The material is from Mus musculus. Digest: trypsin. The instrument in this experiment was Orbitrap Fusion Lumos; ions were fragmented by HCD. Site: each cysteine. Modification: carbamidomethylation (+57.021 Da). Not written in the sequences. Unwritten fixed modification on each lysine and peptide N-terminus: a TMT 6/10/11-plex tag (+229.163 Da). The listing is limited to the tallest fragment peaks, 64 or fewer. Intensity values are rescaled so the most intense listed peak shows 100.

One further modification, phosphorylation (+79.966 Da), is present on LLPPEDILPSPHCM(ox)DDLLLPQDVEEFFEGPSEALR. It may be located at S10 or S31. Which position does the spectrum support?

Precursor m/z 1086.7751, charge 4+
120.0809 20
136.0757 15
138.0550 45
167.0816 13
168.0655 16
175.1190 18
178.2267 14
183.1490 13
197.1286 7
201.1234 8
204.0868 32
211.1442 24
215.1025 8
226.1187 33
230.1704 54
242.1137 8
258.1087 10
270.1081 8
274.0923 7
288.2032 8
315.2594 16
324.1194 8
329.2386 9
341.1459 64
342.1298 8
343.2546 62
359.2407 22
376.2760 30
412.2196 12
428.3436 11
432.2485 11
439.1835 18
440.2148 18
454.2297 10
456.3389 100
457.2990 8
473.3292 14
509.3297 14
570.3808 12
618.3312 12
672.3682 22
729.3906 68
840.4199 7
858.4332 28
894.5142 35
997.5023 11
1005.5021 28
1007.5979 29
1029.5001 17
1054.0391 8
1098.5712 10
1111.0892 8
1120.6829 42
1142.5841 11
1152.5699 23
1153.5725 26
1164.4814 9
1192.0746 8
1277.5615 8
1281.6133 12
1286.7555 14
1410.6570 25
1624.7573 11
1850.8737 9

It is S10, and not S31, that fits y7 at 729.3906, y8 at 858.4332 and y9 at 1005.5021. S10 is the modified position, so the peptide reads LLPPEDILPS(ph)PHCM(ox)DDLLLPQDVEEFFEGPSEALR.

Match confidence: 0.99
Assigned peaks: immonium F (120.0809) | y1 (175.1190) | LP-28 internal (183.1490) | LP internal (211.1442) | DV internal (215.1025) | PQ internal (226.1187) | intact tag (230.1704) | GPS internal (242.1137) | y2 (288.2032) | a1 (315.2594) | PED-18 internal (324.1194) | PQD internal (341.1459) | PED internal (342.1298) | b1 (343.2546) | y3 (359.2407) | a2 (428.3436) | PPED internal (439.1835) | PQDV internal (440.2148) | LPQD internal (454.2297) | b2 (456.3389) | y6 (672.3682) | y7 (729.3906) | y8-18 (840.4199) | y8 (858.4332) | b6 (894.5142) | y9 (1005.5021) | b7 (1007.5979) | b16-98^2 (1029.5001) | b8 (1120.6829) | b18-98^2 (1142.5841) | y10 (1152.5699) | y10 iso1 (1153.5725) | y11 (1281.6133) | b10-98 (1286.7555) | y12 (1410.6570) | y14 (1624.7573)